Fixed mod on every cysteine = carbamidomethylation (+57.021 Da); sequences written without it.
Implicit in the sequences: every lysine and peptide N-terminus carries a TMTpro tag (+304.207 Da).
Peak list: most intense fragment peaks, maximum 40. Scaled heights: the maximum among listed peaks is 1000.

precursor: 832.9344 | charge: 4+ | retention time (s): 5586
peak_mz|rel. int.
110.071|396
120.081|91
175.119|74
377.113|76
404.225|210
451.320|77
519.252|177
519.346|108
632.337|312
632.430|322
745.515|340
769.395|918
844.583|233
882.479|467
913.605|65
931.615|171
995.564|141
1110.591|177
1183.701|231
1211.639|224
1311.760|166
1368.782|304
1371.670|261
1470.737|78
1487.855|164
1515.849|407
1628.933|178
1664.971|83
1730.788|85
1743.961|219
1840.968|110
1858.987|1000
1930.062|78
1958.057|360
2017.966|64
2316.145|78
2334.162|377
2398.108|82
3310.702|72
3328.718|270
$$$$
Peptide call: TLLIVSHDQGFLDDVCTDIIHLDTQR
Conf.: secure, 99%
PTMs: only the fixed ones
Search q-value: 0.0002
Neutral mass: 3327.708 Da
Peak assignments: imm. H (110.071), imm. F (120.081), y1 (175.119), int. CTD (377.113), y3 (404.225), y4 (519.252), b2 (519.346), y5 (632.337), b3 (632.430), b4 (745.515), y6 (769.395), b5 (844.583), y7 (882.479), b6-18 (913.605), b6 (931.615), y8 (995.564), y9 (1110.591), b8 (1183.701), y10 (1211.639), b9 (1311.760), b10 (1368.782), y11 (1371.670), y12 (1470.737), a11 (1487.855), b11 (1515.849), b12 (1628.933), b13 (1743.961), b14-18 (1840.968), b14 (1858.987), a15 (1930.062), b15 (1958.057), y17 (2017.966), b18-18 (2316.145), b18 (2334.162), y20 (2398.108), prec (3328.718)

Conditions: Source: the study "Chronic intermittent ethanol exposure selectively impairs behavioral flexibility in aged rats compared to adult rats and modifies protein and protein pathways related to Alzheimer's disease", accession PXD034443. This one is from Rattus norvegicus. Recorded for this sample: material: hippocampus; time: aged (70 weeks old at start); tmt mix: ethanol gavage and water gavage rats; fraction: 1. The protein sample was treated with trypsin for digestion. Recorded on Q Exactive HF.